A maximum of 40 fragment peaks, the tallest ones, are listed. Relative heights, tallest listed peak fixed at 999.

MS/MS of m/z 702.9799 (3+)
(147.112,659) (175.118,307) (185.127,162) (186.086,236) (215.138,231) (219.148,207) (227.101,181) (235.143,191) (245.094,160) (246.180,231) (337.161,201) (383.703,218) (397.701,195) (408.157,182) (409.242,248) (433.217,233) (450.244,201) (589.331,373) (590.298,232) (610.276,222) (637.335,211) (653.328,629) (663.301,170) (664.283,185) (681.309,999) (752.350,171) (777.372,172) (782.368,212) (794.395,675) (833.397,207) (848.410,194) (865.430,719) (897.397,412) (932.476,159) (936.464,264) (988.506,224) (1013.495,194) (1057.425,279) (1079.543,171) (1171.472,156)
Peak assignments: 147.112 y1 | 185.127 int AL | 186.086 int AN | 227.101 int EP | 245.094 int PM[+15.9949] | 246.180 y2 | 337.161 b3 | 397.701 b7²⁺ | 408.157 int PM[+15.9949]Y | 409.242 y3 | 433.217 b8²⁺ | 450.244 b4 | 589.331 y5-CH4SO | 610.276 b5 | 653.328 y5 | 663.301 b6-H2O | 664.283 b6-NH3 | 681.309 b6 | 777.372 b7-NH3 | 782.368 y6 | 794.395 b7 | 833.397 y7-CH4SO | 848.410 b8-NH3 | 865.430 b8 | 897.397 y7 | 936.464 b9 | 1057.425 y8 | 1171.472 y9
Interpretation: QAHLC[+57.0215]ALAANC[+57.0215]DEPM[+15.9949]YVK (0.90)
Modifications: carbamidomethylation on C5, carbamidomethylation on C11 and oxidation on M15 | Error: -7.3 ppm | Explained intensity: 78% | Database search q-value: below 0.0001 | Source protein: 40S ribosomal protein S12 (RPS12, A0A671VSQ1) | Location: 45-62 | Neutral mass: 2105.918 Da | Order not fixed by the main ion series: Q1-H3, P14-M15

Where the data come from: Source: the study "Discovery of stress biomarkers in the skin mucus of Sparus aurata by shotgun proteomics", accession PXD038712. Sample origin: Sparus aurata. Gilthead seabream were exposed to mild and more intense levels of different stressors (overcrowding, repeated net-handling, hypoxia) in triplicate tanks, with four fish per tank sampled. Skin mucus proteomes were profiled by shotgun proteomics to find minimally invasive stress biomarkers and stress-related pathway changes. Sample details: material: skin mucus; treatment: hypoxia. Digest: trypsin. Spectra from Q Exactive.